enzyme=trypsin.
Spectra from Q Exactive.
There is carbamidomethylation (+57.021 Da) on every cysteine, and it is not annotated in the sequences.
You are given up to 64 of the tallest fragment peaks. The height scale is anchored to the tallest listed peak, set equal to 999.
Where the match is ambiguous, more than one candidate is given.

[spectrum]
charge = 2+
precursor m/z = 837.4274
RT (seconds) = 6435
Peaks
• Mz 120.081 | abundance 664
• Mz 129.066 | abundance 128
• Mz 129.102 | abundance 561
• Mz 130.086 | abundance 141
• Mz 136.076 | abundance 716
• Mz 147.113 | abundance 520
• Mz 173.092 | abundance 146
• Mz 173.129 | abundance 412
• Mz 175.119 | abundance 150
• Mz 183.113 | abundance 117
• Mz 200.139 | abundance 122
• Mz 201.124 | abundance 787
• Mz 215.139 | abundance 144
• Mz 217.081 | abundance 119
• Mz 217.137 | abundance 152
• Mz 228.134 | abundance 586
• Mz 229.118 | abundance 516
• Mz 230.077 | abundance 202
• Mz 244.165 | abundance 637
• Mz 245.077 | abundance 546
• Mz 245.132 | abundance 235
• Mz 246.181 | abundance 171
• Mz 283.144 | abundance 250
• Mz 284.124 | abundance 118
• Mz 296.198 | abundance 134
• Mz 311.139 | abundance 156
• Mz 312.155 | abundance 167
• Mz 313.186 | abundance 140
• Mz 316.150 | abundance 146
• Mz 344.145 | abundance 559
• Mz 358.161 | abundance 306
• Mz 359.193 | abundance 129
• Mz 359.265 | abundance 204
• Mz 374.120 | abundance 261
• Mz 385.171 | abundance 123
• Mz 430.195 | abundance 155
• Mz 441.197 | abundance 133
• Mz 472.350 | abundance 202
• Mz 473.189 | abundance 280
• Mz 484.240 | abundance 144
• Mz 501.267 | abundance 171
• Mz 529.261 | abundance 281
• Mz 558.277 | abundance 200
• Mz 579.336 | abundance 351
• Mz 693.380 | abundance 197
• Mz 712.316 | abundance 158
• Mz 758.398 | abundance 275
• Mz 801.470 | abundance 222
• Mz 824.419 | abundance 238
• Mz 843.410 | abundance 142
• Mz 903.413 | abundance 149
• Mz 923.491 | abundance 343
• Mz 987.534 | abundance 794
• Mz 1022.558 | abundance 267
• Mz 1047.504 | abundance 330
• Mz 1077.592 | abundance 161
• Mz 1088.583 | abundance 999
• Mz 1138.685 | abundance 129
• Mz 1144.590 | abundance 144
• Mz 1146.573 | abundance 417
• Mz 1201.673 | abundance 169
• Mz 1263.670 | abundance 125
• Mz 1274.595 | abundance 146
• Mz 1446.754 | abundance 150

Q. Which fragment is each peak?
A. 147.113 y1+; 246.181 y2+; 359.265 y3+; 472.350 y4+; 801.470 y7+; 987.534 y9+; 1088.583 y10+; 1201.673 y11+; 229.118 b2+; 344.145 b3+; 473.189 b4+; 129.102 y1-H2O+; 130.086 y1-NH3+; 201.124 a2+; 316.150 a3+; 358.161 internal-DEL; 374.120 internal-EDE

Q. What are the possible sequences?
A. VEDELTGEVDDIIVK
Confidence in the match: near certain, 99%

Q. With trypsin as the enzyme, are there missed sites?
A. None present.

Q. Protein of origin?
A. Transcriptional repressor CTCF (A0A8C4F3L4), residues 657 to 671 (other genes whose proteins hold it: 2).

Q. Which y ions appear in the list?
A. y1, y2, y3, y4, y7, y9, y10 and y11.

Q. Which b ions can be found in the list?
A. b2, b3 and b4.